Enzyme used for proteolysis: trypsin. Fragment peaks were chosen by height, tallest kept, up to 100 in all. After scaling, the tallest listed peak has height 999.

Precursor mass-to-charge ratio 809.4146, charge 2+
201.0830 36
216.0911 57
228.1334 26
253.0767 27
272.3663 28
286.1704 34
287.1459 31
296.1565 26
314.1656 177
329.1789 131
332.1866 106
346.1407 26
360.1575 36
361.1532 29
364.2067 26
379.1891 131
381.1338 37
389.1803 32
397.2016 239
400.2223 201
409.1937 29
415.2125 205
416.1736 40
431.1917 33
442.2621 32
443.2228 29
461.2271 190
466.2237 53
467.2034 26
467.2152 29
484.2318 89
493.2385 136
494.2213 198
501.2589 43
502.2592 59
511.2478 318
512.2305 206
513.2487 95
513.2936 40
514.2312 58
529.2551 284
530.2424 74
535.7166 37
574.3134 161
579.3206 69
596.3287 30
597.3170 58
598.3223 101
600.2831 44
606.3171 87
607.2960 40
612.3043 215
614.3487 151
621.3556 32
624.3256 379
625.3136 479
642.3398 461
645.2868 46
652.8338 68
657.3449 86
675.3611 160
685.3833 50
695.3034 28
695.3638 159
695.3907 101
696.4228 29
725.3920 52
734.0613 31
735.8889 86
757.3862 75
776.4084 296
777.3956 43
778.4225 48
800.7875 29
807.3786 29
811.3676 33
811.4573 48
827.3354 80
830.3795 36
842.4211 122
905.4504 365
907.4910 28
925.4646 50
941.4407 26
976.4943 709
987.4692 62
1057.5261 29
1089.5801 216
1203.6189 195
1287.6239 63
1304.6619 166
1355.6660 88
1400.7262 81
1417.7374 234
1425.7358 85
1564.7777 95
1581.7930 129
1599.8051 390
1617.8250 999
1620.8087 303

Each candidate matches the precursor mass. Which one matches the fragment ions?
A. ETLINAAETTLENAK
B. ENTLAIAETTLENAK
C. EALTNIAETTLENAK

Final answer: C, EALTNIAETTLENAK. b and y ion matches: 9 for A, 11 for B and 18 for C.

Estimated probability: 99%
Interpreted peaks: p 1617.83, y9 976.49, b6-NH3 625.31, b6 642.34, b6-H2O 624.33, y8 905.45, b5-H2O 511.25, y7 776.41, b5 529.26, b4-H2O 397.20, y13 1417.74, y10 1089.58, b5-NH3 512.23, b4 415.21, y11 1203.62, y4 461.23, b3 314.17, y12 1304.66, y5 574.31, y6 675.36, b7-H2O 695.36, a6 614.35, internal LTN 329.18, b8 842.42, y3 332.19, y6-H2O 657.34, y14-H2O++ 735.89, y13-NH3 1400.73, y12++ 652.83, y12-NH3 1287.62, b9-H2O 925.46, a5 501.26, b2 201.08, a3 286.17, internal LTNI 442.26, y4-H2O 443.22, internal NI 228.13, b3-H2O 296.16